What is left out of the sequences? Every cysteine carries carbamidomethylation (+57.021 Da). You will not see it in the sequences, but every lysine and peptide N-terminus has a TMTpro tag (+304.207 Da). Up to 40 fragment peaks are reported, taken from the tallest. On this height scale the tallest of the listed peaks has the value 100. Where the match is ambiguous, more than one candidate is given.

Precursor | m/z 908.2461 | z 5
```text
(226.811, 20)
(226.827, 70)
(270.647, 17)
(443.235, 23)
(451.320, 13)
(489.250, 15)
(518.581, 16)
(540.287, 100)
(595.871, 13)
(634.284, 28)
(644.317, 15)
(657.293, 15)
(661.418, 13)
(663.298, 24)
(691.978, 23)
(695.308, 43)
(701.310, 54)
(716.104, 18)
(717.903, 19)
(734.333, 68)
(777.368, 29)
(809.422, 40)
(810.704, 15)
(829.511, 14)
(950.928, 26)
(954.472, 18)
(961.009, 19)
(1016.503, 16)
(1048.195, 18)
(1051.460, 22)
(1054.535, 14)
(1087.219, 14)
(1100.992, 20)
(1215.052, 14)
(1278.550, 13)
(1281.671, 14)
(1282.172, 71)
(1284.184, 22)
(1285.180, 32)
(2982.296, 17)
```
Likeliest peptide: TREGNDFYHEMTDSNVIDKVSLVYGQM(ox)NEPPGNR, probability 0.90
Chemical formula: C182[13C]14H304N50[15N]4O65S2
Precursor mass error: +0.1 ppm
Explained intensity: 52%
Backbone bonds with an ion: 13 of 33
Explained peaks:
443.235 y(4)
540.287 y(5)
270.647 y(5) 2+
1278.550 y(11)
489.250 b(6) 2+
644.317 b(8) 2+
777.368 b(10) 2+
518.581 b(10) 3+
950.928 b(13) 2+
634.284 b(13) 3+
663.298 b(14) 3+
1051.460 b(15) 2+
701.310 b(15) 3+
1100.992 b(16) 2+
734.333 b(16) 3+
1215.052 b(18) 2+
954.472 b(19) 3+
1016.503 b(21) 3+
1087.219 b(23) 3+
661.418 int(IDK)

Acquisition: The proteins had been digested by trypsin. The spectra were recorded on Orbitrap Fusion Lumos.